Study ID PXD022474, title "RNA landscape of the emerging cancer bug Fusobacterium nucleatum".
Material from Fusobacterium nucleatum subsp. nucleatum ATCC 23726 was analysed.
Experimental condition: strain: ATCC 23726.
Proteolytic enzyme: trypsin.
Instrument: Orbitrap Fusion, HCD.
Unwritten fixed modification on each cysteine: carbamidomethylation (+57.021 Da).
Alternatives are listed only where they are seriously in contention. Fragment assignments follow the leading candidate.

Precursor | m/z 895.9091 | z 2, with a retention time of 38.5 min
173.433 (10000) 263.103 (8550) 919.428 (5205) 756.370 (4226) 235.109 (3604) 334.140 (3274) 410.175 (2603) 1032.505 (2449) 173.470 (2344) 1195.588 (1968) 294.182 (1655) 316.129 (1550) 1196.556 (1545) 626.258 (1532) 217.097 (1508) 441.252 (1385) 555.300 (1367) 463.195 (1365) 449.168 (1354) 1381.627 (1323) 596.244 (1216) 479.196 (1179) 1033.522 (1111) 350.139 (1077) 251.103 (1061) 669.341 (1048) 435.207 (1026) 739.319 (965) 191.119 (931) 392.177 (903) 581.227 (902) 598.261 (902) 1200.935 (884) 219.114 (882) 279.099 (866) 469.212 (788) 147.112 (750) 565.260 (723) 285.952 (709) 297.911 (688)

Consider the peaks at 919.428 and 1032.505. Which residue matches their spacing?
The gap comes to 113.077. The residue that fits is leucine or isoleucine (L/I), residue mass 113.084.

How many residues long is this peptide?
Residues: 14.

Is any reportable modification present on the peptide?
The answer is no.

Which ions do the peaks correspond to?
147.112: y1+, 191.119: int. FA-CO, 219.114: int. FA, 235.109: a2+, 251.103: int. YS, 263.103: b2+, 279.099: int. DY, 294.182: y2+, 334.140: int. DFA, 410.175: b3+, 441.252: y3+, 449.168: int. DFAD, 463.195: b4-H2O+, 555.300: y4+, 596.244: b5+, 669.341: y5+, 756.370: y6+, 919.428: y7+, 1032.505: y8+, 1195.588: y9+, 1381.627: y11+

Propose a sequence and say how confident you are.
FDFADYIYSNNFFK (almost certain, 99%)

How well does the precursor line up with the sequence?
Computed m/z 895.9067, giving +2.7 ppm error.

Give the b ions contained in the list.
b2, b3 and b5.

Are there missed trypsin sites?
It has none.

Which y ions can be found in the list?
y1, y2, y3, y4, y5, y6, y7, y8, y9 and y11.